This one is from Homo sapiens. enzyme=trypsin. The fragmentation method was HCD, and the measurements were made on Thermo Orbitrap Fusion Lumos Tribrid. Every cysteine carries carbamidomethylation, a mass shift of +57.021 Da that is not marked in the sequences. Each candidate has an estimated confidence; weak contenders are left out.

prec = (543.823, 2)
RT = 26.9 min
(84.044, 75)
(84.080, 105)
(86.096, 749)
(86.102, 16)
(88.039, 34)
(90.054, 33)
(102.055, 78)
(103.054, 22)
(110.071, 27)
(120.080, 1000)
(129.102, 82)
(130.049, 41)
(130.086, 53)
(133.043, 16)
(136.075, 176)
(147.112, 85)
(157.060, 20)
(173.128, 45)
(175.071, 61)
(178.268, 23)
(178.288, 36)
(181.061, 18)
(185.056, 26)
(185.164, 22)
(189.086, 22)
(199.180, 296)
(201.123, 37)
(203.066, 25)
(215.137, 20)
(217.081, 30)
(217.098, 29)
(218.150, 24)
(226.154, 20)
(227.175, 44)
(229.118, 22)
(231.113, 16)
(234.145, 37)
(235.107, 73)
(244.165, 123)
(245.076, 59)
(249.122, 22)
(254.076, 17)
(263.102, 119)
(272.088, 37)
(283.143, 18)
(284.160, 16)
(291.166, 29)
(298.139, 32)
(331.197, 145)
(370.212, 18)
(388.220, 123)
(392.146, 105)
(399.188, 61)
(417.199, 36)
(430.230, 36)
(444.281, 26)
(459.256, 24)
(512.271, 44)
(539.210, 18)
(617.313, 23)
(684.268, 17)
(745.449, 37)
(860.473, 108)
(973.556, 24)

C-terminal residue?
K, that is, lysine.

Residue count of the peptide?
Its length is 10 residues.

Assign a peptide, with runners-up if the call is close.
IIDSLTISPK
Conf.: confident

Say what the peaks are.
immonium L/I: 86.096
a2: 199.180
y3: 331.197
y2: 244.165
y8: 860.473
immonium K-NH3: 84.080
y1: 147.112
y1-H2O: 129.102
y1-NH3: 130.086
b2: 227.175
y7: 745.449
internal-DSLT: 417.199
immonium D: 88.039
y4: 444.281
y9: 973.556
y2-H2O: 226.154

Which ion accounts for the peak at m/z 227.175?
It is b2 at m/z 227.175: the first 2 residues (II), charge 1+.

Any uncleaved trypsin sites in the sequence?
No missed cleavages.

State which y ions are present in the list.
y1, y2, y3, y4, y7, y8 and y9.

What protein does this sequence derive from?
Matrilin-2 (MATN2, O00339), residues 681 to 690.